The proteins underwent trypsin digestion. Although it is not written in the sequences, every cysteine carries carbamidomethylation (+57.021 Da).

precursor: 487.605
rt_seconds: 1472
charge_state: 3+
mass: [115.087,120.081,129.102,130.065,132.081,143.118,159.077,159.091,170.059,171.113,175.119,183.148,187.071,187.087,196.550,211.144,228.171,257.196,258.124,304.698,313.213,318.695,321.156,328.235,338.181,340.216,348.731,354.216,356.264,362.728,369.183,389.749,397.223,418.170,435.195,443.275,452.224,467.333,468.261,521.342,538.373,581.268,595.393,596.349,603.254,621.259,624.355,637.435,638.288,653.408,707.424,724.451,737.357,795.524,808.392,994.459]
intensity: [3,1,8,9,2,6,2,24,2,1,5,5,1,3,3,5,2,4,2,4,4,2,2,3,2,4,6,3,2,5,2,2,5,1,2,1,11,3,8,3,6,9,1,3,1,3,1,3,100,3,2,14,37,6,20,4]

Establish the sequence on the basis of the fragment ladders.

Taking the precursor at m/z 487.605 with its charge of 3+, we get a neutral mass of 1459.793 Da.

The y series goes from the C-terminus, and its starting value is water plus a proton (19.018):
y1 175.119: +156.101 = R
y2 338.181: +163.062 = Y
y3 452.224: +114.043 = N
y4 581.268: +129.044 = E
y5 638.288: +57.020 = G
y6 737.357: +99.069 = V
y7 808.392: +71.035 = A
MH+ exceeds the last y ion by 652.41, corresponding to a gap that this step does not resolve

b series, reading in from the N-terminus, initial value a proton (1.007):
b2 257.196: +256.189 = a mass that would fit K + K
b4 467.333: +210.137 = a gap that may be L/I + P (this step gives no order)
b5 653.408: +186.075 = W
b6 724.451: +71.043 = A

Reading, N- to C-terminus: (256.189 Da)(210.137 Da)WAVGENYR (unresolved stretches are given as masses).

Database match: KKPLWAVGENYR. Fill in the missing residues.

- KK: calculated 256.190, observed 256.189
- PL: calculated 210.137, observed 210.137
Total: 1459.794 Da calculated, 1459.793 Da from the precursor.

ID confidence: very strong
Ions assigned:
ion	m/z
b2++	129.102
AV-CO internal	143.118
GE-CO internal	159.077
imm W	159.091
AV internal	171.113
y1+	175.119
PL-CO internal	183.148
GE internal	187.071
PL internal	211.144
b2+	257.196
WA internal	258.124
b5-NH3++	318.695
y2-NH3+	321.156
y2+	338.181
b6-NH3++	354.216
b6++	362.728
y6++	369.183
PLW internal	397.223
y3-NH3+	435.195
y3+	452.224
b4+	467.333
PLWA internal	468.261
y4+	581.268
y5-NH3+	621.259
y5+	638.288
b5+	653.408
b6-NH3+	707.424
b6+	724.451
y6+	737.357
y7+	808.392